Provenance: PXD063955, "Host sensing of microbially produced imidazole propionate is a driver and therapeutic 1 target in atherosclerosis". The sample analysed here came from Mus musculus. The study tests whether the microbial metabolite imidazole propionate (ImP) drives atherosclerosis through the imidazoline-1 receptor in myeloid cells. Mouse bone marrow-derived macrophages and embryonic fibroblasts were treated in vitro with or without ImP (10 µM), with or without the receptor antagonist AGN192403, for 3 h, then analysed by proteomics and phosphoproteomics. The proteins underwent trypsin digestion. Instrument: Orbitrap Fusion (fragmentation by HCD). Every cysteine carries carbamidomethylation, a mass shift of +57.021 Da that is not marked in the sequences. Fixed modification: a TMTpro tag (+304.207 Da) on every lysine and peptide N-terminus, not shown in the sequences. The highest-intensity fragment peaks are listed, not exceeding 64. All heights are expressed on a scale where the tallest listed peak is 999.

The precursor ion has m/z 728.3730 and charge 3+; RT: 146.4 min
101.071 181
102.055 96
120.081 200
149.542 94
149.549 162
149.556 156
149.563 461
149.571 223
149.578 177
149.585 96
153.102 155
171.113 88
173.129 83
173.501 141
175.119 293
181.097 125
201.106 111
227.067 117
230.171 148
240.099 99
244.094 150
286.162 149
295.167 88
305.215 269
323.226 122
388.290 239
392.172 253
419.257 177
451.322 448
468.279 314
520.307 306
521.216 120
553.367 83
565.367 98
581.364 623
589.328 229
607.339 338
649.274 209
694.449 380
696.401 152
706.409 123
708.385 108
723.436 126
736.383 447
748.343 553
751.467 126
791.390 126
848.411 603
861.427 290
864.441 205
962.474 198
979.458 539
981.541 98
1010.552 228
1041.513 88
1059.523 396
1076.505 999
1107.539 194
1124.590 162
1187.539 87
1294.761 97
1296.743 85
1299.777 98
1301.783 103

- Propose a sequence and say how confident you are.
  YLIGSGDNPTIVQEGCR (99%)

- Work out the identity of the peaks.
  y1+ 175.119, y3+ 392.172, y4+ 521.216, y5+ 649.274, y6+ 748.343, y7+ 861.427, y8+ 962.474, y9+ 1059.523, b1+ 468.279, b2+ 581.364, b3+ 694.449, b4+ 751.467, b7+ 1010.552, b8+ 1124.590, y9-H2O+ 1041.513, a2+ 553.367, imm Q 101.071, imm E 102.055, whole tag 305.215
Probably co-isolated: NTSEQDQPMGGWEMIR/3 at m/z 728.35, with b2+ 520.307, b3+ 607.339, b4+ 736.383, y6+ 791.390, y7+ 848.411, b5+ 864.441, y8+ 979.458, y9+ 1076.505